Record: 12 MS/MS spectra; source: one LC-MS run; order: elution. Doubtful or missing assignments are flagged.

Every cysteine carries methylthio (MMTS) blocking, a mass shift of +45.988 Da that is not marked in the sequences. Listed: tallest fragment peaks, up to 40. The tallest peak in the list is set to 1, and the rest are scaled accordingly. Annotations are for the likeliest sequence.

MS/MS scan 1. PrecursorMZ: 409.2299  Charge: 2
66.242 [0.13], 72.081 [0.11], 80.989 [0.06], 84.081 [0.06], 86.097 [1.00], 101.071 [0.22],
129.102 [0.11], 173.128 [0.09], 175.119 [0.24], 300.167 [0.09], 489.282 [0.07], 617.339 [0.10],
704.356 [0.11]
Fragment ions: 175.119 y1 +R; 489.282 y4 +SVQ; 617.339 y5 +Q; 704.356 y6 +S; 300.167 y5-H2O²⁺; 173.128 a2; 72.081 Imm-V; 86.097 Imm-L/I; 101.071 Imm-Q
Matches: {"LSQSVQR": "90%"}
Bond coverage: 4 of 6 | Protein's organism: Saccharomyces cerevisiae | Precursor neutral mass: 816.445 Da

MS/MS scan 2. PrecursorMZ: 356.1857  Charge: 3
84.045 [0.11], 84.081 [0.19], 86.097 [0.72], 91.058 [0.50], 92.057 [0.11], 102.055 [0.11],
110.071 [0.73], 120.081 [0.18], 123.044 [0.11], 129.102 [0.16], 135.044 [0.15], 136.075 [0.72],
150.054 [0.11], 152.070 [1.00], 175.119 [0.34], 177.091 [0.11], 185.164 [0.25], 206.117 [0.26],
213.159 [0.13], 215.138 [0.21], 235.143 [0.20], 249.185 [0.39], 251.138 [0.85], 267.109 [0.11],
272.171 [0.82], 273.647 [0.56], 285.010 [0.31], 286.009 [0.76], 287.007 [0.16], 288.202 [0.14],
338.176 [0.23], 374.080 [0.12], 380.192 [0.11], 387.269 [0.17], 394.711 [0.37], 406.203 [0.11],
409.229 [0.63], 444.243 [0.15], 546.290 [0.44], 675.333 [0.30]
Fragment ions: none made
Matches: no confident match
Precursor neutral mass: 1065.535 Da

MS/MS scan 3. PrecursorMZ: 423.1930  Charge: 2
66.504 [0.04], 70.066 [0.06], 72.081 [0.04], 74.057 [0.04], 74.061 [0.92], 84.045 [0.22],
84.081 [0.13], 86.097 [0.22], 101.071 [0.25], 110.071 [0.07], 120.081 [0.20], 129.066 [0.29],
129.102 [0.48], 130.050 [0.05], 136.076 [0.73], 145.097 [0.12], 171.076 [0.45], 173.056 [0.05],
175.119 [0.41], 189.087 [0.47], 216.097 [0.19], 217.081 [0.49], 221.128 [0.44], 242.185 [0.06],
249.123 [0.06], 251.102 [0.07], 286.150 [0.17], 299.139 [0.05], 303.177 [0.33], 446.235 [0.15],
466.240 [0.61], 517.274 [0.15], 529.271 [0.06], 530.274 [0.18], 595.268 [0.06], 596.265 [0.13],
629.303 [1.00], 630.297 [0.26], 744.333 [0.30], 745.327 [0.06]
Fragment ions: none made
Matches: none found
Precursor neutral mass: 844.371 Da

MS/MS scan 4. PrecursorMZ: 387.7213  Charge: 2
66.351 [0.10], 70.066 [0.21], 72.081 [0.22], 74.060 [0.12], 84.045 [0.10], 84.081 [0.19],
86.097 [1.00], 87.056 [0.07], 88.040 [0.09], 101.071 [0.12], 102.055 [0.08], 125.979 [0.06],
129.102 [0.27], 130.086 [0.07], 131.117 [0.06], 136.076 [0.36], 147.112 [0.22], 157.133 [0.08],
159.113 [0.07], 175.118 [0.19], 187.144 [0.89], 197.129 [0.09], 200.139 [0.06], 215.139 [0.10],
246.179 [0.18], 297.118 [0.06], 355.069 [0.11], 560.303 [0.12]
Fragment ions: 147.112 y1 +K; 246.179 y2 +V; 560.303 y5 +QAD; 215.139 b2 +TL; 129.102 y1-H2O; 130.086 y1-NH3; 197.129 b2-H2O; 74.060 a1; 187.144 a2; 72.081 Imm-V; 84.045 Imm-Q-NH3; 84.081 Imm-K-NH3; 86.097 Imm-L/I; 88.040 Imm-D; 101.071 Imm-Q
Matches: {"TLQADVK": "35%"}
Precursor neutral mass: 773.428 Da

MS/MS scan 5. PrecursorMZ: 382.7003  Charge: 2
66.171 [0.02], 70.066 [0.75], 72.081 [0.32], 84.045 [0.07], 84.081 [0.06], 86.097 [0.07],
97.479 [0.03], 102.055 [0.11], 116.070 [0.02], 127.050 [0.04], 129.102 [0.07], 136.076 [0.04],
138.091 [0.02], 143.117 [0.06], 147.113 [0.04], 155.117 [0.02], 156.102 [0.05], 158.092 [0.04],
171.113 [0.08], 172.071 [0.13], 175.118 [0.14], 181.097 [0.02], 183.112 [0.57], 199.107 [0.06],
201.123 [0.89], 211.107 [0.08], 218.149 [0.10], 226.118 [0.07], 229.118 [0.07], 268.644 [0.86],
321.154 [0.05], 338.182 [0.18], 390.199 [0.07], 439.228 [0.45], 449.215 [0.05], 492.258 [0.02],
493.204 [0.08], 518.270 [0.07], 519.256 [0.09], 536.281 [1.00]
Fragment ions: none made
Matches: no peptide assigned
Precursor neutral mass: 763.386 Da

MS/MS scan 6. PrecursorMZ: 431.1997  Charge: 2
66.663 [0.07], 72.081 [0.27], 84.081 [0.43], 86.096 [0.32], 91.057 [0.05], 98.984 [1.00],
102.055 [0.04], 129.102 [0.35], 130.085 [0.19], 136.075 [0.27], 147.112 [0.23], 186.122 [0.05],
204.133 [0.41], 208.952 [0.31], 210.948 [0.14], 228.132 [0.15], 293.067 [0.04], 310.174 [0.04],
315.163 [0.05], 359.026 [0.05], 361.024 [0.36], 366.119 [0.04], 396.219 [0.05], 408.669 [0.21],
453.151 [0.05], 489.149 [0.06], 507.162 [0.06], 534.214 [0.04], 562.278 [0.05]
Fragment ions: none made
Matches: not identified
Precursor neutral mass: 860.385 Da

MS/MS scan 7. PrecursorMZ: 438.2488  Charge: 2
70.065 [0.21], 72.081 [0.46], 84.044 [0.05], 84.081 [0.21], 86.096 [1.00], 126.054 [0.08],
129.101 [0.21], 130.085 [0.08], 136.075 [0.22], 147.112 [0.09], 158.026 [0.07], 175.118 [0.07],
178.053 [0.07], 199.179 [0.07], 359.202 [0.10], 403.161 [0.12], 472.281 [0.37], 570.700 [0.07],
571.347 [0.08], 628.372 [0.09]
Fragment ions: none made
Matches: none found
Precursor neutral mass: 874.483 Da

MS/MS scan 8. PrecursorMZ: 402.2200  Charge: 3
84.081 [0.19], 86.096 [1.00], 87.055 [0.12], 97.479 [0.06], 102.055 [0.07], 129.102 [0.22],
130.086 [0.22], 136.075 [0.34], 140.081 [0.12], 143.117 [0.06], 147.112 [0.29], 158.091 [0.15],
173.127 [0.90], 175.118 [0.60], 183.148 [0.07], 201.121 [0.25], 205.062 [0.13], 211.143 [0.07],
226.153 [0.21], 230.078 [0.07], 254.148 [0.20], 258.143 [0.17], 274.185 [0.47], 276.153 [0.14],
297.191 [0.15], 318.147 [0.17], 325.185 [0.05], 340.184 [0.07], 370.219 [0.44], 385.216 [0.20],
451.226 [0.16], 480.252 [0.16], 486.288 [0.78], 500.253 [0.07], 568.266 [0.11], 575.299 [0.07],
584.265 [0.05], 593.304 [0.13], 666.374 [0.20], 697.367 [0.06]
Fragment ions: none made
Matches: unassigned
Precursor neutral mass: 1203.638 Da

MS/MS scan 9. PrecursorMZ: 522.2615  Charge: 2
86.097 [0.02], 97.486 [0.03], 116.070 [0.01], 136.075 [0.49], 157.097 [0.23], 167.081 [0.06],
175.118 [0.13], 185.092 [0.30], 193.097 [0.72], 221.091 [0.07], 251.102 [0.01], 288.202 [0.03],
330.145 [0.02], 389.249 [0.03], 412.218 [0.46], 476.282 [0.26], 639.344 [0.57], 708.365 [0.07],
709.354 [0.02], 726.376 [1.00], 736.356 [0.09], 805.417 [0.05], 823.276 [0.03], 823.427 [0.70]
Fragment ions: none made
Matches: no peptide assigned
Precursor neutral mass: 1042.508 Da

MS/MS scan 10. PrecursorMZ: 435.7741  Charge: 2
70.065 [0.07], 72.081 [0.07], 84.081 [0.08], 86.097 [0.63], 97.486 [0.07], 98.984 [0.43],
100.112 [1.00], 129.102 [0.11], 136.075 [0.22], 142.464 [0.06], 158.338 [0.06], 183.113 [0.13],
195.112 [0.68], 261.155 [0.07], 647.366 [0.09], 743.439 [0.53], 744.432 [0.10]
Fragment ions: none made
Matches: unassigned
Precursor neutral mass: 869.534 Da

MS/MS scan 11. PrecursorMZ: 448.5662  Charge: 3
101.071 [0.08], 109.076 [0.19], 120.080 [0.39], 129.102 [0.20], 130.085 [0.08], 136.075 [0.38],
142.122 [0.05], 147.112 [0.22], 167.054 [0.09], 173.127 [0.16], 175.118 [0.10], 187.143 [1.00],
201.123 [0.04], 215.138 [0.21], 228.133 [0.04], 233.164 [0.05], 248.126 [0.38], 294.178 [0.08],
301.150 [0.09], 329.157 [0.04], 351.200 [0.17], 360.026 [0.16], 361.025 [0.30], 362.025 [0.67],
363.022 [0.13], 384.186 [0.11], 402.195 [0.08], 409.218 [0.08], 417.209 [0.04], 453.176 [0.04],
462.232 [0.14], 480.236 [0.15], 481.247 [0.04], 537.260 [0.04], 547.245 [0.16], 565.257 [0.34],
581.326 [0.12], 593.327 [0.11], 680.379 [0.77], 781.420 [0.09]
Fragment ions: none made
Matches: no confident match
Precursor neutral mass: 1342.677 Da

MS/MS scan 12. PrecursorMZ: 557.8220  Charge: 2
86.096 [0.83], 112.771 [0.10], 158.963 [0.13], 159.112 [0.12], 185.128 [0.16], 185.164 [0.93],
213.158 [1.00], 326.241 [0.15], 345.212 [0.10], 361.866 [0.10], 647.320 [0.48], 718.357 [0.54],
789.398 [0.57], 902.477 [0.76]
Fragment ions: 647.320 y5; 718.357 y6 +A; 789.398 y7 +A; 902.477 y8 +L; 213.158 b2 +LV; 326.241 b3 +L; 185.164 a2; 185.128 internal-LA; 86.096 Imm-L/I
Matches: {"LVLAAGTWQR": "90%"}
Bond coverage: 4 of 9 | Precursor neutral mass: 1113.629 Da

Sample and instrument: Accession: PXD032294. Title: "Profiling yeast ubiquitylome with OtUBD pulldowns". The sample derives from Saccharomyces cerevisiae. The study tests an affinity resin built from a high-affinity ubiquitin-binding domain (OtUBD) for enriching ubiquitylated proteins from budding yeast lysates. One experiment compares OtUBD resin with a control resin under native and denaturing lysis. A second compares OtUBD-enriched ubiquitylomes of wild-type yeast with E3 ligase deletion strains (bre1Δ, pib1Δ) by label-free quantitation. Sample conditions: material: whole cell lysate, affinity pulldown eluate; medium: YPD; time: mid-exponential phase. The digesting enzyme was trypsin. Spectra were acquired on Q Exactive.